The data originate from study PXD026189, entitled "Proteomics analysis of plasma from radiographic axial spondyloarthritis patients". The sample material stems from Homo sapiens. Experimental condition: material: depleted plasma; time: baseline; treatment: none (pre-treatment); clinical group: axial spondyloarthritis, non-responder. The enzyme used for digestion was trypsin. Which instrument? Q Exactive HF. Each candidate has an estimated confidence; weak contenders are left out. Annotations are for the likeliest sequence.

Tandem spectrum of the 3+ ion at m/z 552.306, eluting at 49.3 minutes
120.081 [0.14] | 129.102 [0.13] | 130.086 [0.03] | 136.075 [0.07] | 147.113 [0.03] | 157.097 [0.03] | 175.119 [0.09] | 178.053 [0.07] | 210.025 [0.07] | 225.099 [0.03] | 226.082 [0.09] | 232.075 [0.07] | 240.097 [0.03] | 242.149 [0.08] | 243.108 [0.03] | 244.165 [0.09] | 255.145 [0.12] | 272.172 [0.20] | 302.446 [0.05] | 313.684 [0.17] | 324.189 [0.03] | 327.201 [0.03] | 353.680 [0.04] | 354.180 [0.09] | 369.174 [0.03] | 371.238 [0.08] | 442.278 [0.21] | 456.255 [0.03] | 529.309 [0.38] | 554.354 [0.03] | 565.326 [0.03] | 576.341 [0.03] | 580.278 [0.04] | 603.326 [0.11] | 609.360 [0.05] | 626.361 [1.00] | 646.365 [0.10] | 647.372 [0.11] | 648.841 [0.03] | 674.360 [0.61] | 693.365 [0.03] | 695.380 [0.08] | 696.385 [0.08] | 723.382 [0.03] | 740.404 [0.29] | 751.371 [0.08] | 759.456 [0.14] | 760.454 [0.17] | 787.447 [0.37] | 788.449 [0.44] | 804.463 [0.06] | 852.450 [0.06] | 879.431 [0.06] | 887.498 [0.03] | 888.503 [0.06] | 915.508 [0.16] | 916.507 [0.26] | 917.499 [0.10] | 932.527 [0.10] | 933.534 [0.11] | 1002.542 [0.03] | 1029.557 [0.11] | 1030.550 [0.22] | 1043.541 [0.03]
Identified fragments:
626.361,y_6
674.360,b_6
529.309,y_5
787.447,b_7
740.404,y_7
442.278,y_4
272.172,y_2
313.684,y_6 2+
915.508,b_8
120.081,F immonium
255.145,y_2-NH3
603.326,b_5
646.365,a_6
175.119,y_1
371.238,y_3
242.149,int. LQ
243.108,int. QN
456.255,b_4
648.841,y_12-H2O 2+
723.382,y_7-NH3
Peptide matches:
  ALRDFALQNPSAVPR (confident, 99%)
Mods: none; Cleavages seen: 11 of 14; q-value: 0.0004; Source protein: Insulin-like growth factor-binding protein complex acid labile subunit (IGFALS, P35858); Species: Homo sapiens; Neutral mass: 1653.896 Da; Residues whose order the peaks leave open: A1-D4